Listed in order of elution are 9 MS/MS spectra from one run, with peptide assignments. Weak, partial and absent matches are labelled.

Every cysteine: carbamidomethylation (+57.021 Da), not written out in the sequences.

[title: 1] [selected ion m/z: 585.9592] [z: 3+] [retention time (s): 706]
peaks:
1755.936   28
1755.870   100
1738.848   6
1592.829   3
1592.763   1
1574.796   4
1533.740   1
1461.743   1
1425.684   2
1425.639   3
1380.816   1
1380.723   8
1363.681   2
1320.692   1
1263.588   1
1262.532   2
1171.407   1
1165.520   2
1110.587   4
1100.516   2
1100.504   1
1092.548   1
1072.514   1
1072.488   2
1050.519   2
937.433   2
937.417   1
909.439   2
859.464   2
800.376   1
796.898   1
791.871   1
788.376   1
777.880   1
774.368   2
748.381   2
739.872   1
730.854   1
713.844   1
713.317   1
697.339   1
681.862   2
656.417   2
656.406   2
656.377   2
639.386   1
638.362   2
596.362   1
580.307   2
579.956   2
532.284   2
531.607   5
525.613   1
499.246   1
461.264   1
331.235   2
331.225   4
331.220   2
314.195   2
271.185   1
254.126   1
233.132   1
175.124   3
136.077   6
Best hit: YPDNRPHGYPLDRR
How sure: high
Competing matches: none found
Precursor error: -2.5 ppm; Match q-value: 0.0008; Measured neutral mass: 1754.856 Da
Peak annotations: 136.077 = imm(Y); 233.132 = a2; 314.195 = y2-NH3; 331.220 = y2; 531.607 = y13^3; 579.956 = prec-H2O^3; 638.362 = y5-H2O; 656.377 = y5; 681.862 = y11-H2O^2; 739.872 = y12-NH3^2; 748.381 = y12^2; 796.898 = y13^2; 909.439 = a8; 937.433 = b8; 1092.548 = y9-H2O; 1100.504 = b9; 1110.587 = y9; 1363.681 = y11-NH3; 1380.723 = y11; 1425.639 = b12; 1574.796 = y13-H2O; 1592.829 = y13; 1755.870 = prec

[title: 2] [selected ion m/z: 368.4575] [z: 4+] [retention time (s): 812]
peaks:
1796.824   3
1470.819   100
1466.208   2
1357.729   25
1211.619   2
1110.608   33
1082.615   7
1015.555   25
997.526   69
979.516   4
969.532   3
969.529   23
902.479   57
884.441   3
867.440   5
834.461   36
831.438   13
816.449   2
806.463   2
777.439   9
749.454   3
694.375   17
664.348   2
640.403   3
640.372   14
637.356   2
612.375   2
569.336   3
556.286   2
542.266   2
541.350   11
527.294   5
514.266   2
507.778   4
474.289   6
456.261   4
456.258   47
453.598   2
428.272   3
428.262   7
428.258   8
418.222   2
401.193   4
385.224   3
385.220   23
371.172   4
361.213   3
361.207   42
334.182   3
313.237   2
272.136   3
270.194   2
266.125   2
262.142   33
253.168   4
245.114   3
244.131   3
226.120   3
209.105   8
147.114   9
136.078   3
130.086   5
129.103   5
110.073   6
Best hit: IRDAIAHGYIVDK
How sure: high
Competing matches: none found
Precursor error: +1.2 ppm; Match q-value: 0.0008; Measured neutral mass: 1469.801 Da
Peak annotations: 110.073 = imm(H); 129.103 = y1-H2O; 130.086 = y1-NH3; 136.078 = imm(Y); 147.114 = y1; 209.105 = internal AH; 244.131 = y2-H2O; 245.114 = y2-NH3; 253.168 = b2-NH3; 262.142 = y2; 266.125 = internal AHG; 270.194 = b2; 272.136 = internal RD; 361.207 = y3; 385.220 = b3; 428.262 = a4; 456.258 = b4; 474.289 = y4; 541.350 = a5; 569.336 = b5; 637.356 = y5; 640.372 = b6; 694.375 = y6; 777.439 = b7; 806.463 = a8; 816.449 = b8-H2O; 831.438 = y7; 834.461 = b8; 902.479 = y8; 969.529 = a9; 979.516 = b9-H2O; 997.526 = b9; 1015.555 = y9; 1082.615 = a10; 1110.608 = b10; 1357.729 = y12; 1470.819 = prec

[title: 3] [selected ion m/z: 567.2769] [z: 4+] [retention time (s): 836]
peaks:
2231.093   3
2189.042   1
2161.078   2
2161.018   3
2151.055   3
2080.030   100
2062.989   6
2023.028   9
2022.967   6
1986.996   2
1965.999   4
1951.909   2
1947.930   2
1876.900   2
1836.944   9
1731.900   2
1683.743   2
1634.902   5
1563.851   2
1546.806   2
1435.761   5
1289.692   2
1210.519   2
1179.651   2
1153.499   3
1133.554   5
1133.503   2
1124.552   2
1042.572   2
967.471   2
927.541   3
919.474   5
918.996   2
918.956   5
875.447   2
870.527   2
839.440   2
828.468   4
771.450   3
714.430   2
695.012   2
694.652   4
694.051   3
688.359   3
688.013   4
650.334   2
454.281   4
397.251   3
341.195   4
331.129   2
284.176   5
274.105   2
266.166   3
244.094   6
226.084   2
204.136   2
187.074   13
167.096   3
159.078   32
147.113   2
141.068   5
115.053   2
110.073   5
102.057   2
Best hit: unknown
Measured neutral mass: 2265.078 Da

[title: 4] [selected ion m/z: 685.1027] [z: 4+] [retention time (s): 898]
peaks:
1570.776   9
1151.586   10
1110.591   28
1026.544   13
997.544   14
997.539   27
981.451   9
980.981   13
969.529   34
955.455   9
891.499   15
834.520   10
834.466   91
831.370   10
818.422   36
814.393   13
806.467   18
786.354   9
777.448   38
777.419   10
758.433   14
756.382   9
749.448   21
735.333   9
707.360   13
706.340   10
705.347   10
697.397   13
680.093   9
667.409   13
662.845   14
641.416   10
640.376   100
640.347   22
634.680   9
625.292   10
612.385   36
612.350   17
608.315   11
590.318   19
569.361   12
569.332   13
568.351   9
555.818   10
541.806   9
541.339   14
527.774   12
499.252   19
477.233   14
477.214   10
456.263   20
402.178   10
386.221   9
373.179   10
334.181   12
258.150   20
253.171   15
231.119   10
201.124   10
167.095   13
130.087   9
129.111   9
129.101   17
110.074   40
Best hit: IRDAIAHGYIVDKAGNHIDIM(+15.99)NER
How sure: fairly high
Competing matches: none found
Precursor error: +1.9 ppm; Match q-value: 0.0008; Measured neutral mass: 2736.382 Da
Peak annotations: 110.074 = imm(H); 253.171 = b2-NH3; 456.263 = b4; 569.332 = b5; 612.385 = a6; 640.376 = b6; 662.845 = b12^2; 707.360 = y12^2; 777.448 = b7; 806.467 = a8; 814.393 = y14^2; 834.466 = b8; 969.529 = a9; 980.981 = y17^2; 997.539 = b9; 1110.591 = b10; 1151.586 = b21-H2O^2

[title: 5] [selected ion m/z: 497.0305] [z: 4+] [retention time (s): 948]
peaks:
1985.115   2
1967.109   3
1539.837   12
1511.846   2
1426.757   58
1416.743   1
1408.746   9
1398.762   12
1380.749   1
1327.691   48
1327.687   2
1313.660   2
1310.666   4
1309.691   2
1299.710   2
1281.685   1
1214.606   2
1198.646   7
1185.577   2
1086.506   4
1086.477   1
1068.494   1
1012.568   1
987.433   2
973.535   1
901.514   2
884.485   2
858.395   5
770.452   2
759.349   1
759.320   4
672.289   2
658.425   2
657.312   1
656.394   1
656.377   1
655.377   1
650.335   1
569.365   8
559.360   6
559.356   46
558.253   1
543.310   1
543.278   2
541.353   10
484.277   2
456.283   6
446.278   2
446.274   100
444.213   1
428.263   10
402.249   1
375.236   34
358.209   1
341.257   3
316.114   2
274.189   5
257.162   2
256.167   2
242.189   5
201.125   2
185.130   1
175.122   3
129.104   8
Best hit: IKVDISNNKGEEVLATVR
How sure: high
Competing matches: none found
Precursor error: -1.2 ppm; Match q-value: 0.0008; Measured neutral mass: 1984.093 Da
Peak annotations: 175.122 = y1; 185.130 = internal LA; 201.125 = internal IS; 242.189 = b2; 257.162 = y2-NH3; 274.189 = y2; 316.114 = internal GEE; 341.257 = b3; 358.209 = y3-NH3; 375.236 = y3; 428.263 = y4-H2O; 444.213 = internal KGEE; 446.274 = y4; 456.283 = b4; 541.353 = y5-H2O; 559.356 = y5; 569.365 = b5; 656.394 = b6; 658.425 = y6; 770.452 = b7; 884.485 = b8; 973.535 = y9; 1012.568 = b9; 1198.646 = b11; 1309.691 = b12-H2O; 1310.666 = b12-NH3; 1327.687 = b12; 1398.762 = a13; 1408.746 = b13-H2O; 1416.743 = y13; 1426.757 = b13; 1511.846 = y14-H2O; 1539.837 = b14; 1985.115 = prec

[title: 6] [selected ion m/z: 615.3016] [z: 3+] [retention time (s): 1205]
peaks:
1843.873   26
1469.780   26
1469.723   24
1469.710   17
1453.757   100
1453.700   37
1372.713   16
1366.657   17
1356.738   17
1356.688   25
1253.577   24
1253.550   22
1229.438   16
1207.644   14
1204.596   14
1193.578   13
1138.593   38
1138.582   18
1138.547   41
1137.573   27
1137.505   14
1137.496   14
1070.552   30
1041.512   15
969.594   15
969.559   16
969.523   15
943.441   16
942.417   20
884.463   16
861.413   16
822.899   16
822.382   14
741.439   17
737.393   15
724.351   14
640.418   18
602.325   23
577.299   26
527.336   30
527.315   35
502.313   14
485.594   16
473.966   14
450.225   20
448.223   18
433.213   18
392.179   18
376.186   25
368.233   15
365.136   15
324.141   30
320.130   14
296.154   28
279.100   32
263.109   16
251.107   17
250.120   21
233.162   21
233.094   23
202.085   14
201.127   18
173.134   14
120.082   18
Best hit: LSNYLDPVDELHWDK
How sure: fairly high
Competing matches: none found
Precursor error: +2.2 ppm; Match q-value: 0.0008; Species: Penaeus vannamei; Measured neutral mass: 1842.883 Da
Peak annotations: 201.127 = b2; 448.223 = y3; 822.382 = y13^2; 884.463 = b8-H2O; 942.417 = y7; 1041.512 = y8; 1138.547 = y9; 1253.577 = y10; 1366.657 = y11; 1843.873 = prec

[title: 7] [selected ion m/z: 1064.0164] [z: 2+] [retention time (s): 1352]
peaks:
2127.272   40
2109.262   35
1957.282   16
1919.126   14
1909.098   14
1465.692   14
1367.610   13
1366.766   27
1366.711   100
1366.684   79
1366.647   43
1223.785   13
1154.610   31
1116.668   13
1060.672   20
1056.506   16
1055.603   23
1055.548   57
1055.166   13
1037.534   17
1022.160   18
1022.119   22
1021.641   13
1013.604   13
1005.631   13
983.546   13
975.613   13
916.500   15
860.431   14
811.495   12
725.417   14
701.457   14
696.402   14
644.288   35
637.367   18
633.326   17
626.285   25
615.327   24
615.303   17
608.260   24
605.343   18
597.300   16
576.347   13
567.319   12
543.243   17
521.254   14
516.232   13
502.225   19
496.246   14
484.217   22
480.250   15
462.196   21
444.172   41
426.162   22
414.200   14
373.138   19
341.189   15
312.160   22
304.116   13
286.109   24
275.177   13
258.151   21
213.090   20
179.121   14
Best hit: SSESAVTVPDVPSFSTLFEK
How sure: fairly high
Competing matches: none found
Precursor error: -11.1 ppm; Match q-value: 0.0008; Species: Penaeus vannamei; Measured neutral mass: 2126.018 Da
Peak annotations: 258.151 = y2-H2O; 286.109 = b3-H2O; 304.116 = b3; 312.160 = internal VPD; 373.138 = b4-H2O; 444.172 = b5-H2O; 496.246 = internal PDVPS; 543.243 = b6-H2O; 633.326 = internal PSFSTL; 637.367 = y5; 644.288 = b7-H2O; 860.431 = y16-NH3^2; 1037.534 = y9-H2O; 1055.548 = y9; 1154.610 = y10; 1366.684 = y12

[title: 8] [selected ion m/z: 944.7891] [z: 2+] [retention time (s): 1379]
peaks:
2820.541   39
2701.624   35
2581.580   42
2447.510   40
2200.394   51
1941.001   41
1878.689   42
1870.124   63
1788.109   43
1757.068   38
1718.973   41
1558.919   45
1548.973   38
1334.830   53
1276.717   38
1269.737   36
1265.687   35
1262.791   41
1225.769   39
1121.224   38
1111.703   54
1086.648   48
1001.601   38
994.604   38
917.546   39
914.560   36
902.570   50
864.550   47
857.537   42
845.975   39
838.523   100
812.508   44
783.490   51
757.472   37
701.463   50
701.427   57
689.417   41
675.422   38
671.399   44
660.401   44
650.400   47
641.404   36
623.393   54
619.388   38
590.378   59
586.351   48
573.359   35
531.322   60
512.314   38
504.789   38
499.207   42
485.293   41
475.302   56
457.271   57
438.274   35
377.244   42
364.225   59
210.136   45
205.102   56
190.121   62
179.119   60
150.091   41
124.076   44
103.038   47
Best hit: no reliable match
Measured neutral mass: 1887.564 Da

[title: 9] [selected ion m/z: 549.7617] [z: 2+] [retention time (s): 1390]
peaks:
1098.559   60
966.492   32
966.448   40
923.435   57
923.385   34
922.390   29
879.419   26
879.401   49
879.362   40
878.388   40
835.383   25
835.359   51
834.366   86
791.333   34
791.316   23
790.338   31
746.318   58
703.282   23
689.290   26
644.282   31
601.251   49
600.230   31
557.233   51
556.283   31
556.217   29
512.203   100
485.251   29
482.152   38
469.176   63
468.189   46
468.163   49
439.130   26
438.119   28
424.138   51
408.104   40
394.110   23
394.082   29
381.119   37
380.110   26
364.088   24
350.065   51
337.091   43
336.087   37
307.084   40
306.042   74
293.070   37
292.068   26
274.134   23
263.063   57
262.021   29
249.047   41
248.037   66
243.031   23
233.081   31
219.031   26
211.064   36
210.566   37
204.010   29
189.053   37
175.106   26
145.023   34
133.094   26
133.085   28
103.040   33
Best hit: not identified
Measured neutral mass: 1097.509 Da

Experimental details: Taxon: Penaeus vannamei. Hemolymph hemocyanin dodecamer and hexamer fractions were separated by size-exclusion HPLC, reduced with DTT, alkylated with iodoacetic acid, digested with trypsin and cleaned on Strata-X SPE. Nano C18 LC was run on a TripleTOF 5600 in positive data-dependent acquisition mode. Sample conditions: material: hemolymph. Protease for the digest: trypsin. The peptides were measured on TripleTOF 5600.